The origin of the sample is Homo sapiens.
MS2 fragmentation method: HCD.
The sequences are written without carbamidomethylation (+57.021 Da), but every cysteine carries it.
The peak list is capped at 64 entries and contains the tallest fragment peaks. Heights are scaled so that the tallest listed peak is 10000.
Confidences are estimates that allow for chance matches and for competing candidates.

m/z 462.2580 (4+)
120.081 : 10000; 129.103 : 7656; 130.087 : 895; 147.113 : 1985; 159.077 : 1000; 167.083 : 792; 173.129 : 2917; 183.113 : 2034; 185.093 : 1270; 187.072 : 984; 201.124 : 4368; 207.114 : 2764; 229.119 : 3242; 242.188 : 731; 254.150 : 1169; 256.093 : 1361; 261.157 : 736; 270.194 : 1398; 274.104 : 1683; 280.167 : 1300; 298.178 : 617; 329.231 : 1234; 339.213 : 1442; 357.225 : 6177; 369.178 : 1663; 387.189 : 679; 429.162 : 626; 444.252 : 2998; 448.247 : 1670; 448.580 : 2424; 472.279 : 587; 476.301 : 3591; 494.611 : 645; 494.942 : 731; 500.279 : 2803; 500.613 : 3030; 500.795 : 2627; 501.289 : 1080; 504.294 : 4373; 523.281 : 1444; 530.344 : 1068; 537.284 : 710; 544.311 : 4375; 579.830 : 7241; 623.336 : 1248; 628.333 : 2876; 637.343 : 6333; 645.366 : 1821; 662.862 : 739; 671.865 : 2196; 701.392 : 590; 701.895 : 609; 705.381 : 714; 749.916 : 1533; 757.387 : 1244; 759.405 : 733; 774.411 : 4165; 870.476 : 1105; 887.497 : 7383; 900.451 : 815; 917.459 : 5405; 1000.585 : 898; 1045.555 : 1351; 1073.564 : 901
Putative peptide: RLSFPSIKPDTDQTLK
Assignment confidence: 99%
Runners-up: n/a
Chemical formula: C82H136N22O26 | Theoretical neutral mass: 1844.9996 Da | Mass error: +1.8 ppm | Share of listed intensity explained: 41% | From protein: Zinc finger protein ubi-d4 (DPF2, Q92785) | Location: 92-107 | Observed mass: 1845.003 Da | Order taken from the database: R1-L2, S6-I7, P9-D10, T11-L15
Annotated peaks: imm F (120.081); y1-H2O (129.103); y1-NH3 (130.087); y1 (147.113); y2-H2O (242.188); b2 (270.194); internal PSI-H2O (280.167); internal PSI (298.178); a3 (329.231); b3-H2O (339.213); b3 (357.225); internal PDTD (429.162); y12 3+ (448.247); y12 3+ isotope (448.580); y4-NH3 (472.279); a4 (476.301); b4 (504.294); y9 2+ (523.281); y11 2+ (623.336); y12-H2O 2+ (662.862); y12 2+ (671.865); y6 (705.381); y8 (917.459); y9 (1045.555)